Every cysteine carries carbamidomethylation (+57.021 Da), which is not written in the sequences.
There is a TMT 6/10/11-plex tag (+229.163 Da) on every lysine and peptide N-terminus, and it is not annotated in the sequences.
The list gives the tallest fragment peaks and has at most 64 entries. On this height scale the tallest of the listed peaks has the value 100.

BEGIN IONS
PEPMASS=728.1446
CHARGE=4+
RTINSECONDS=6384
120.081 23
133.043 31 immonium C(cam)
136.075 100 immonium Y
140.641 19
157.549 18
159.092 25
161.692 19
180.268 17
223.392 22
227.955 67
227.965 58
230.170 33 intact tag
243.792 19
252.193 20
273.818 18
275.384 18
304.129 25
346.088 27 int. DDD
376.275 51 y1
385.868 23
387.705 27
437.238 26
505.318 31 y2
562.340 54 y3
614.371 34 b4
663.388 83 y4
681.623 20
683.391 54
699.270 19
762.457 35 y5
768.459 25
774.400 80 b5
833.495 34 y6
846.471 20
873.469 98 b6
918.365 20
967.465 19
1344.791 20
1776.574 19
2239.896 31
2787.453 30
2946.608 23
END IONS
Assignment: AELACVYASLILVDDDVAVTGEK [fairly confident, 90%]
Modifications: only the fixed ones; Calculated monoisotopic mass: 2908.5509 Da; Explained intensity: 48%; From protein: Large ribosomal subunit protein P1 (RpLP1, P08570); Location: 5-27

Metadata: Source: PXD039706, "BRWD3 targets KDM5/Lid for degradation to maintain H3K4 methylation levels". Taxon: Drosophila melanogaster. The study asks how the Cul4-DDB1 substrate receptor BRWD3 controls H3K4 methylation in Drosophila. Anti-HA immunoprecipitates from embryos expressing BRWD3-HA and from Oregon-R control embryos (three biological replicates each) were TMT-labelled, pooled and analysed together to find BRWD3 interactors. Conditions of this sample: material: embryos; time: 18-24 h after egg laying; extract: anti-HA immunoprecipitation; mixed conditions: BRWD3-HA IP and Oregon-R control IP, 3 replicates each. The peptides result from digestion with trypsin. The measurements used Orbitrap Fusion as the mass spectrometer and HCD for fragmentation.